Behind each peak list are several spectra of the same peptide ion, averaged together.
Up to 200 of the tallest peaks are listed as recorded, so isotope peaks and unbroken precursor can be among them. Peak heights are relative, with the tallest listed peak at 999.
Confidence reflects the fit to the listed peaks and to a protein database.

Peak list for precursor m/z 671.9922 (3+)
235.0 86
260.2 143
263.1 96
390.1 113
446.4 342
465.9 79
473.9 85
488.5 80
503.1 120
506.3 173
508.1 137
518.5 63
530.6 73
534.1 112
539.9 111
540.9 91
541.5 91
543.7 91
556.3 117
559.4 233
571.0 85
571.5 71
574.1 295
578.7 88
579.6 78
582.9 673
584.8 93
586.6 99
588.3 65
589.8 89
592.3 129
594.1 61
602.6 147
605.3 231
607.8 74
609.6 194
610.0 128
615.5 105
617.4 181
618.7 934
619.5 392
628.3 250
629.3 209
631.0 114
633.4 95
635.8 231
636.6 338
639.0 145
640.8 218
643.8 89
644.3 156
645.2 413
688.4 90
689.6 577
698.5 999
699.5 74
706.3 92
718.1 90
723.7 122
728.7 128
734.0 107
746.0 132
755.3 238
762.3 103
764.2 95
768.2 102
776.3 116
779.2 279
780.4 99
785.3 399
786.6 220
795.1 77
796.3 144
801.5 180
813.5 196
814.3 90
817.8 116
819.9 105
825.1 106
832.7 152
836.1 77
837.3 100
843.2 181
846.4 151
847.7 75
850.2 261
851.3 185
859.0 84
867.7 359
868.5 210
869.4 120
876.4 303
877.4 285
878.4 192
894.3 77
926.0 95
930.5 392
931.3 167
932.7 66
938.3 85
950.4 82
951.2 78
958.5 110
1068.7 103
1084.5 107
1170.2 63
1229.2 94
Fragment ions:
260.2: y2
263.1: b2
446.4: y4
465.9: y9²⁺
506.3: b4
559.4: y5
582.9: y11²⁺
586.6: b10²⁺
618.7: y12²⁺
689.6: y13-H2O²⁺
698.5: y13²⁺
728.7: b13²⁺
785.3: b14²⁺
786.6: y7
813.5: b15²⁺
867.7: y16-H2O²⁺
876.4: y16²⁺
930.5: y9
1084.5: b9
Candidate peptides: {"VYNEIC[+57.0215]ASM[+15.9949]SGLNIGELK": "99%"}
Theoretical neutral mass: 2012.9547 Da; Explained intensity: 35%; Protein match: Phenylalanine--tRNA ligase alpha subunit (frs2, O42870); Species: Schizosaccharomyces pombe

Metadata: Origin (species): Schizosaccharomyces pombe. Ions fragmented via CID. The fragment scans are low resolution (about ±0.5 m/z).